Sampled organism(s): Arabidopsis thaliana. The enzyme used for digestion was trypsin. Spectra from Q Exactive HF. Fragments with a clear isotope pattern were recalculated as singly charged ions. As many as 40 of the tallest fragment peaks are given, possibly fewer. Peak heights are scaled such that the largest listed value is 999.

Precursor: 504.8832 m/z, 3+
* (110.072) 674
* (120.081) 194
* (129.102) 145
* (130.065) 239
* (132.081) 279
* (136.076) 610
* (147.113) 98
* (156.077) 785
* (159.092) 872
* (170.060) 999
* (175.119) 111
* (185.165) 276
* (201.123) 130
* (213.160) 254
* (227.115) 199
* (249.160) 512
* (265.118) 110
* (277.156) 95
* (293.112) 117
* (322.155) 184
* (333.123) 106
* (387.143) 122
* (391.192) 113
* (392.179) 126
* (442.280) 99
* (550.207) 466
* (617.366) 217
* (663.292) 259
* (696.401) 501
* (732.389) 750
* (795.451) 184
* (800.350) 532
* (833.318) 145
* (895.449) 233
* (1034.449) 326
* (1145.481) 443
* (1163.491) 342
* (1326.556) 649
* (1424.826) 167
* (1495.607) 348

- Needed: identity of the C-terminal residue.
  Histidine, i.e. H.

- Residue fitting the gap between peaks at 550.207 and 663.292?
  Taking the difference yields 113.085, in agreement with leucine or isoleucine (L/I), residue mass 113.084.

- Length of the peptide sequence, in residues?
  The peptide is 11 residues long.

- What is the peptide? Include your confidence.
  WYESFHIYC[+57.0215]AH (confident, 99%)

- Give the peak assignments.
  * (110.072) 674 imm H
* (120.081) 194 imm F
* (129.102) 145 ?
* (130.065) 239 ?
* (132.081) 279 ?
* (136.076) 610 imm Y
* (147.113) 98 ?
* (156.077) 785 y(1)
* (159.092) 872 imm W
* (170.060) 999 ?
* (175.119) 111 ?
* (185.165) 276 ?
* (201.123) 130 ?
* (213.160) 254 ?
* (227.115) 199 y(2)
* (249.160) 512 internal IY-CO
* (265.118) 110 internal YE-CO
* (277.156) 95 internal IY
* (293.112) 117 internal YE
* (322.155) 184 a(2)
* (333.123) 106 ?
* (387.143) 122 y(3)
* (391.192) 113 ?
* (392.179) 126 ?
* (442.280) 99 ?
* (550.207) 466 y(4)
* (617.366) 217 ?
* (663.292) 259 y(5)
* (696.401) 501 ?
* (732.389) 750 ?
* (795.451) 184 ?
* (800.350) 532 y(6)
* (833.318) 145 ?
* (895.449) 233 ?
* (1034.449) 326 y(8)
* (1145.481) 443 y(9)-H2O
* (1163.491) 342 y(9)
* (1326.556) 649 y(10)
* (1424.826) 167 ?
* (1495.607) 348 ?

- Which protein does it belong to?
  Phospholipase D alpha 1 (PLDALPHA1, Q38882), residues 76 to 86 (shared; other genes: 1).

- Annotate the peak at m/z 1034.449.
  You are looking at y(8) at m/z 1034.449, which corresponds to the last 8 residues (SFHIYCAH), charge 1+.